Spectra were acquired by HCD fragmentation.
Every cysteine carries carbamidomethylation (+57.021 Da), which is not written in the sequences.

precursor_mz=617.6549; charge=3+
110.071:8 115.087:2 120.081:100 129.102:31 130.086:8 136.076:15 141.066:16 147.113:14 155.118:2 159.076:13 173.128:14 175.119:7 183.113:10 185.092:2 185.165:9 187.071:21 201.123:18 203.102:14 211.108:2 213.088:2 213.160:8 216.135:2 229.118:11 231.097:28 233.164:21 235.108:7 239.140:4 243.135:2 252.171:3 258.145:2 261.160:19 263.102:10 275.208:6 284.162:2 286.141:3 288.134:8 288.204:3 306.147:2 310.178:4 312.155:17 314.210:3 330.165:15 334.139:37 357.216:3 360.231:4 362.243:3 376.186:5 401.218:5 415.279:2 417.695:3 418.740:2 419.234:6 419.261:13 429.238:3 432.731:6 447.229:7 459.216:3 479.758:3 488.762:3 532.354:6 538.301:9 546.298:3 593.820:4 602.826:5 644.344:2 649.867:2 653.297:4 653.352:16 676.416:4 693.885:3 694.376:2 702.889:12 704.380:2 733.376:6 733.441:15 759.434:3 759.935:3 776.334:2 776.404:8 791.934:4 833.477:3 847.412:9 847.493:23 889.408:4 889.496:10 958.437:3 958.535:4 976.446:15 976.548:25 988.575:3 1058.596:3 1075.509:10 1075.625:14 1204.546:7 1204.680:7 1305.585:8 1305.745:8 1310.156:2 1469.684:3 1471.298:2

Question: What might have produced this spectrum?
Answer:
* ADFLVTEVENGGSLGSKK (almost certain)

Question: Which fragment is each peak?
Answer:
147.11,y1
275.21,y2
362.24,y3
419.26,y4
532.35,y5
676.42,y7
733.44,y8
488.76,y10++
538.30,y11++
602.83,y12++
653.35,y13++
702.89,y14++
759.43,y15++
187.07,b2
334.14,b3
447.23,b4
546.30,b5
776.40,b7
129.10,y1-H2O
130.09,y1-NH3
479.76,y10-H2O++
593.82,y12-H2O++
644.34,y13-H2O++
693.89,y14-H2O++
694.38,y14-NH3++
159.08,a2
306.15,a3
419.23,a4
258.15,int GSL
314.21,int LVT
360.23,int FLV
429.24,int VTEV
459.22,int TEVE
120.08,imm(F)
759.94,y15++ M+1

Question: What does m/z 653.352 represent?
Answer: That peak, m/z 653.352, is y13++: the last 13 residues (TEVENGGSLGSKK), charge 2+.

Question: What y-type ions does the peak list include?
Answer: y1, y2, y3, y4, y5, y7, y8, y10, y11, y12, y13, y14 and y15.

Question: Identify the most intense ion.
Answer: m/z 120.081 is imm(F): the immonium ion of phenylalanine.